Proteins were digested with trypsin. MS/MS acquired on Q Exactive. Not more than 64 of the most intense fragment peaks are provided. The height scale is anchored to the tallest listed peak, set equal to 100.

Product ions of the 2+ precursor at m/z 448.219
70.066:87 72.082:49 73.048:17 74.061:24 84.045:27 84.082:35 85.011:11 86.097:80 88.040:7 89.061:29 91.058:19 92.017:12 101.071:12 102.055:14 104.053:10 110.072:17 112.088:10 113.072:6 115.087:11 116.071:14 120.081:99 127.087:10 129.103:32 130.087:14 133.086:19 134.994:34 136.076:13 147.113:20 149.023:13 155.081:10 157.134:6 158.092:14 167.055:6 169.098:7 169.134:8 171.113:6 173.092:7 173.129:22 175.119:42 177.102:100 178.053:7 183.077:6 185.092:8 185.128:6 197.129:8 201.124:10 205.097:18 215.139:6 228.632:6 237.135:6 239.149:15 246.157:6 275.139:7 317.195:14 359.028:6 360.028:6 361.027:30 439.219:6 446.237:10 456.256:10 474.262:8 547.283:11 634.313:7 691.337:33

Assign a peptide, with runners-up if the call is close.
GFGSTEAAR [99%]

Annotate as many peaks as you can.
y1 +R = 175.119, y2 +A = 246.157, y3 +A = 317.195, y4 +E = 446.237, y5 +T = 547.283, y6 +S = 634.313, y7 +G = 691.337, b2 +GF = 205.097, y1-NH3 = 158.092, a2 = 177.102, prec-H2O(2+) = 439.219, immonium T = 74.061, immonium E-H2O = 84.045, immonium E = 102.055, immonium R-NH3 = 112.088, immonium F = 120.081

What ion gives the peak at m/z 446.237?
m/z 446.237: y4, the last 4 residues (EAAR), charge 1+.

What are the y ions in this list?
y1, y2, y3, y4, y5, y6 and y7.

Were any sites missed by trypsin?
Missed sites: 0.